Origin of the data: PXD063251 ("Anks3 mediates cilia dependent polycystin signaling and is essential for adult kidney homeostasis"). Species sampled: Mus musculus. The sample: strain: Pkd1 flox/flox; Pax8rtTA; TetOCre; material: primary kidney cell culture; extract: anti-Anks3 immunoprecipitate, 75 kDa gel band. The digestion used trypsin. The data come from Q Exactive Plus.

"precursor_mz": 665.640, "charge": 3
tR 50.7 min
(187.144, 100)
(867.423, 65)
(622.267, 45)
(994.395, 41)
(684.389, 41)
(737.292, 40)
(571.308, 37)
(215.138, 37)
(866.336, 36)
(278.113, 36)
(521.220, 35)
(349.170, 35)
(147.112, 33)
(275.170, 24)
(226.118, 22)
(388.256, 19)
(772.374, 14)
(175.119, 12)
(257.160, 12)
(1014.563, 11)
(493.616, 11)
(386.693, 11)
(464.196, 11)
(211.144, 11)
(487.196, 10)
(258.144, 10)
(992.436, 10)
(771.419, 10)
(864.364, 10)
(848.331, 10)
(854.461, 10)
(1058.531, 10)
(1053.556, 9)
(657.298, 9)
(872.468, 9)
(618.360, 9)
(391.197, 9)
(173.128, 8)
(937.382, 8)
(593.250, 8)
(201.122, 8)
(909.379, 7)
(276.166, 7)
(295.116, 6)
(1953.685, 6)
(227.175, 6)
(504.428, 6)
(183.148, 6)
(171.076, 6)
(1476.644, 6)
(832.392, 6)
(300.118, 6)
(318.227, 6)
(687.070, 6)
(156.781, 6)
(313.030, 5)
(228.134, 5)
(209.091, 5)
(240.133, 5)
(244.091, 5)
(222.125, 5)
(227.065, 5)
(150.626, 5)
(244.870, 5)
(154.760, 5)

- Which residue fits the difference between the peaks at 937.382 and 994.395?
  Delta = 57.013; match: glycine (G) (residue mass 57.021).

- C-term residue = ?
  K, lysine.

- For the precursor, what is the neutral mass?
  A neutral mass of 1993.898 Da follows from (m/z − 1.00728) × 3.

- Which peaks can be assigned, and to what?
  {"y1": 147.112, "y3": 349.170, "y4": 464.196, "y5": 521.220, "b5": 571.308, "y6": 622.267, "b6": 684.389, "y7": 737.292, "b7": 771.419, "y8-H2O": 848.331, "b8-H2O": 854.461, "y8": 866.336, "b8": 872.468, "y9": 937.382, "y10": 994.395, "b10": 1058.531}

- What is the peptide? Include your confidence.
  KLEEALSTEGAEDTGN[+0.9840]SDK (near certain, 98%)

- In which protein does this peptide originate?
  Protein phosphatase 1G (Ppm1g, Q61074), residues 518 to 536.

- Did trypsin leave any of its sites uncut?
  No cut occurred after K1, so the count is 1.